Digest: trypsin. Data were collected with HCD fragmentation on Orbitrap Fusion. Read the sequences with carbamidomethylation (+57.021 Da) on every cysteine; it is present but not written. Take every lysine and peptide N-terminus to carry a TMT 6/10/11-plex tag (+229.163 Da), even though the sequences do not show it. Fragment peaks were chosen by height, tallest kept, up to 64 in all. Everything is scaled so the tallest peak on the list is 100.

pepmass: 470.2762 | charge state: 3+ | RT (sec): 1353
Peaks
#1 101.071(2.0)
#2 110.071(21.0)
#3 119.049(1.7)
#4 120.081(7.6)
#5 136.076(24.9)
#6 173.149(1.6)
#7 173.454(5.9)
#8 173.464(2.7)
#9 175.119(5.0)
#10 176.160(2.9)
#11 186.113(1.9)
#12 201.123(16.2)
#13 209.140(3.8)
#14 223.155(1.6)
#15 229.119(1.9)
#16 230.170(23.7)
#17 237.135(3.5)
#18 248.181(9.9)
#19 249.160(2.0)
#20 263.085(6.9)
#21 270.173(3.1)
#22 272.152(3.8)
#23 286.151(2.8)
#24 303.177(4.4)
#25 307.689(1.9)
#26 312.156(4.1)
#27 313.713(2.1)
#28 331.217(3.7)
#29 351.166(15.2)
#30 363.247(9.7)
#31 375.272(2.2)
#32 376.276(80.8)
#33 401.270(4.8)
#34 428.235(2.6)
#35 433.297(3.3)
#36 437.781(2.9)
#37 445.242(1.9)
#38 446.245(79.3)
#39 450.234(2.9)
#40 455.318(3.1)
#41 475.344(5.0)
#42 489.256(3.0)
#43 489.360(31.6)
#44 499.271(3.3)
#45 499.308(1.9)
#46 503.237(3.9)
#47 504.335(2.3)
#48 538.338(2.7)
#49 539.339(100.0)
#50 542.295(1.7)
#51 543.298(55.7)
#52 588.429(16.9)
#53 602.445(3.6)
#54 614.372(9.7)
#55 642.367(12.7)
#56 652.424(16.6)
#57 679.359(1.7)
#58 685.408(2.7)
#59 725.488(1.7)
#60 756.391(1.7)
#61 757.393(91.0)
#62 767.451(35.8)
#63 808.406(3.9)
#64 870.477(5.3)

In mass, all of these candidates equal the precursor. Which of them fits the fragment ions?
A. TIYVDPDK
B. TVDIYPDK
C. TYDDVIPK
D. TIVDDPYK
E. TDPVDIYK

(E)
In terms of matched b and y ions, the counts are 2 for A, 2 for B, 2 for C, 5 for D and 11 for E.

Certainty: firm
Annotated peaks: y1 = 376.276, y2 = 539.339, y2++ = 270.173, y3 = 652.424, y4 = 767.451, b1 = 331.217, b2 = 446.245, b3 = 543.298, b4 = 642.367, b5 = 757.393, b6 = 870.477, b2-H2O = 428.235, a4 = 614.372, int DI-CO = 201.123, int DI = 229.119, int DPV = 312.156, imm Y = 136.076, tag ion = 230.170